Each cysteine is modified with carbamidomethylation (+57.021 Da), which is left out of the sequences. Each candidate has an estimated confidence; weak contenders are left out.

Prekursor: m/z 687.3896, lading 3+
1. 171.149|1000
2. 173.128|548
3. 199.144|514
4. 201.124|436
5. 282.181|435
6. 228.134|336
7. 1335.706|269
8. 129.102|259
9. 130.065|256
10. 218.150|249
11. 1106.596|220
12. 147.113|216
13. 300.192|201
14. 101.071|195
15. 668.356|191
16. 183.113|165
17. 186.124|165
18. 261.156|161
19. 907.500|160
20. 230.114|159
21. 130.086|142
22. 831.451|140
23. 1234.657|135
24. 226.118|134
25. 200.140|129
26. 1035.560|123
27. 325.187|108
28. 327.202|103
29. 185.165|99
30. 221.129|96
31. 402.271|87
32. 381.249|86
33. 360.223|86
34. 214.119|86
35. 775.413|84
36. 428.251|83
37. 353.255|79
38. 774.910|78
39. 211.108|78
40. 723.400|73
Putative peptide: VVTVLNVTQAQYARDALAK
ID confidence: 0.99
Could also be: nothing close
Theoretical neutral mass: 2059.1426 Da; Precursor mass error: +2.1 ppm; Explained intensity: 77%; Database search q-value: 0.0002; Source protein: Unconventional myosin-Ia (Myo1a, O88329); Protein's organism: Mus musculus; Order not fixed by the main ion series: N6-V7, Y12-D15, A16-L17
Assignments:
1. 171.149|1000 (a2)
2. 173.128|548 (unassigned)
3. 199.144|514 (b2)
4. 201.124|436 (y2-NH3)
5. 282.181|435 (b3-H2O)
6. 228.134|336 (int LN)
7. 1335.706|269 (y12)
8. 129.102|259 (y1-H2O)
9. 130.065|256 (unassigned)
10. 218.150|249 (y2)
11. 1106.596|220 (y10)
12. 147.113|216 (y1)
13. 300.192|201 (b3)
14. 101.071|195 (immonium Q)
15. 668.356|191 (y12++)
16. 183.113|165 (unassigned)
17. 186.124|165 (int NV-CO)
18. 261.156|161 (unassigned)
19. 907.500|160 (y8)
20. 230.114|159 (int TQ)
21. 130.086|142 (y1-NH3)
22. 831.451|140 (y15++)
23. 1234.657|135 (y11)
24. 226.118|134 (unassigned)
25. 200.140|129 (y2-H2O)
26. 1035.560|123 (y9)
27. 325.187|108 (unassigned)
28. 327.202|103 (int VLN)
29. 185.165|99 (unassigned)
30. 221.129|96 (unassigned)
31. 402.271|87 (y4)
32. 381.249|86 (b4-H2O)
33. 360.223|86 (unassigned)
34. 214.119|86 (int NV)
35. 775.413|84 (y14++ 13C)
36. 428.251|83 (int TVLN)
37. 353.255|79 (unassigned)
38. 774.910|78 (y14++)
39. 211.108|78 (unassigned)
40. 723.400|73 (unassigned)

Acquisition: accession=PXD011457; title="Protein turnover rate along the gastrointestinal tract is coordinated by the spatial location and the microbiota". The sample material stems from Mus musculus. Conditions of this sample: fraction: SAX fraction pH 11. Digestion was done with trypsin. Precursor fragmentation: HCD.